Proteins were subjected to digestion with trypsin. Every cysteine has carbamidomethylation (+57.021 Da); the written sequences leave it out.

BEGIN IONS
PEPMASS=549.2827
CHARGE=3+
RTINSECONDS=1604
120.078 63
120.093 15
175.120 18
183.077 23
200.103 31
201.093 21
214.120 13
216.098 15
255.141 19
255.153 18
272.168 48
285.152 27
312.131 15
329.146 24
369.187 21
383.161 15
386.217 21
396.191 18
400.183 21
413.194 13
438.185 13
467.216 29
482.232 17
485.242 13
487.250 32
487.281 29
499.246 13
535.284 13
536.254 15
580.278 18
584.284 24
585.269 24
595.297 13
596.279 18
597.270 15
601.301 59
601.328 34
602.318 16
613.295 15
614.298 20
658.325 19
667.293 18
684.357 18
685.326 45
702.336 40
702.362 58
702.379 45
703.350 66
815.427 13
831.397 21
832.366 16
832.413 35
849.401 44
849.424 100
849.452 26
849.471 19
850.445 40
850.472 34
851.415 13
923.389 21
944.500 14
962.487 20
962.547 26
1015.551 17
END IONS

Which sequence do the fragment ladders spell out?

Taking the precursor at m/z 549.2827 with its charge of 3+, we get a neutral mass of 1644.826 Da.

y series | from C-terminus | start H2O + H+ (19.018):
y1 175.120: +156.102 = R
y2 272.168: +97.048 = P
y3 386.217: +114.049 = N
y5 601.301: +215.084 = a gap, perhaps N + T, or Q + S
y6 702.362: +101.061 = T
y7 849.424: +147.062 = F
Final y -> MH+: 796.41 = an unread stretch

b ions in order from the N-terminus, measured from a proton (1.007):
b2 200.103: +199.096 = a gap, perhaps A + Q
b3 329.146: +129.043 = E
b4 400.183: +71.037 = A
b5 499.246: +99.063 = V
b6 613.295: +114.049 = N
b ion 944.500: +331.205 = an unread stretch

Given the precursor mass, the b ion at 613.295 and the y ion at 849.424 break bonds that are 184.12 apart: a gap, perhaps A + L/I

What the steps support is [199.096]EAVN[184.12]FT[215.084]NPR; they leave the rest open.

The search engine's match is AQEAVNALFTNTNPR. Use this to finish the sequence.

AQ weighs 199.096, for the gap of 199.096.
AL weighs 184.121, for the gap of 184.12.
NT weighs 215.091, for the gap of 215.084.
The whole peptide comes to 1644.822 Da, against 1644.826 measured.

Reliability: 99%
Ions assigned: y7 at 849.424, F immonium at 120.078, y5 at 601.301, y6 at 702.362, y2 at 272.168, y6-NH3 at 685.326, b2 at 200.103, y5-NH3 at 584.284, b3 at 329.146, b2-NH3 at 183.077, y3-NH3 at 369.187, y3 at 386.217, b4 at 400.183, y7-H2O at 831.397, y8 at 962.487, y2-NH3 at 255.141, y1 at 175.120, b6-NH3 at 596.279, b7-NH3 at 667.293, b5-NH3 at 482.232, y9-H2O at 1015.551, internal TN at 216.098, b4-NH3 at 383.161, b6 at 613.295, b9 at 944.500, internal VN at 214.120, b5 at 499.246